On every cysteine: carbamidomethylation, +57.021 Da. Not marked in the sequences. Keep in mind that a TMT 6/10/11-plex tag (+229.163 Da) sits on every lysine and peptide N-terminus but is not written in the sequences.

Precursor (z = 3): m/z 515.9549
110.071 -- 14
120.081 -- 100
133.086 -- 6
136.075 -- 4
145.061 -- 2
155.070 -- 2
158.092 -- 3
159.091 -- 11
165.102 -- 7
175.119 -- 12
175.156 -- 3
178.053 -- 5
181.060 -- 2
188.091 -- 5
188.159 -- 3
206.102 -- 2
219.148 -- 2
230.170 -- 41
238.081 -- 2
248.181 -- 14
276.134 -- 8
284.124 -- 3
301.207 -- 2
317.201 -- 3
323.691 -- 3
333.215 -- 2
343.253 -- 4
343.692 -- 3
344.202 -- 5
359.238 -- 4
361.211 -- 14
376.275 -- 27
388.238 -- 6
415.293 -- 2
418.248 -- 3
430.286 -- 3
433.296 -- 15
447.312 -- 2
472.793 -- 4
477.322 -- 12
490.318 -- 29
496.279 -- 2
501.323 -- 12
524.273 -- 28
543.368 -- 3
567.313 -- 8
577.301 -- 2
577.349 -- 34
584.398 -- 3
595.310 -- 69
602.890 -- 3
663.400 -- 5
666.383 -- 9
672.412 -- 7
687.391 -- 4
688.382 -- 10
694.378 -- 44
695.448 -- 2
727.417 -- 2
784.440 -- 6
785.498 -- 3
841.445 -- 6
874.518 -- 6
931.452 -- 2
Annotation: 376.275 y1 +K | 433.296 y2 +G | 490.318 y3 +G | 577.349 y4 +S | 361.211 b1 +M | 524.273 b2 +Y | 595.310 b3 +A | 694.378 b4 +V | 841.445 b5 +F | 687.391 y5-H2O | 688.382 y5-NH3 | 344.202 y5-H2O^2 | 577.301 b3-H2O | 333.215 a1 | 496.279 a2 | 567.313 a3 | 666.383 a4 | 145.061 internal-SG | 276.134 internal-FQ | 120.081 imm F | 136.075 imm Y | 230.170 cleaved tag
Proposed peptide: MYAVFQSGGK (99%)
PTMs: only the fixed ones
Precursor mass error: +0.1 ppm
Bonds covered: 9 of 9
Measured neutral mass: 1544.843 Da
Order not fixed by the main ion series: none

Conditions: The digest was prepared with trypsin.